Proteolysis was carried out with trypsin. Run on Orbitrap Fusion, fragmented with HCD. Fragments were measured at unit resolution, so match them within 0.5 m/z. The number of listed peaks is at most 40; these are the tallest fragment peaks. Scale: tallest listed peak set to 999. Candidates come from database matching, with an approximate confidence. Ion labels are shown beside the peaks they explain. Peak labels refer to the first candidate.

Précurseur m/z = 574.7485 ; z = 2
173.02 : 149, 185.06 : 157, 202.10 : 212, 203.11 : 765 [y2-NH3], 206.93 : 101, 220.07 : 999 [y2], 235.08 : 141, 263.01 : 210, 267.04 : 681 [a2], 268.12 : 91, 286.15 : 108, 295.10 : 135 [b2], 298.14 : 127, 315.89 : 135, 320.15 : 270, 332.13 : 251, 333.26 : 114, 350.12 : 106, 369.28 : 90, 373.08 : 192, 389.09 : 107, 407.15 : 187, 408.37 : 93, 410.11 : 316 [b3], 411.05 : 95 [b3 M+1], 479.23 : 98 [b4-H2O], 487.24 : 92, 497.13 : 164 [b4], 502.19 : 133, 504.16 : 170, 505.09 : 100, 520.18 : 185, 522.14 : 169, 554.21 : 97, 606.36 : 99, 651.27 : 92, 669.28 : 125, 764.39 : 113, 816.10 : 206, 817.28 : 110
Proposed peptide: FFDSFGDLSN
How sure: 99%
Mods: none | Chemical formula: C53H69N11O18 | Monoisotopic mass: 1147.4822 Da | Error: +0.2 ppm | Measured neutral mass: 1147.482 Da | Termini: one end was not made by the enzyme | Stretches of unproven order: F5-L8, S9-N10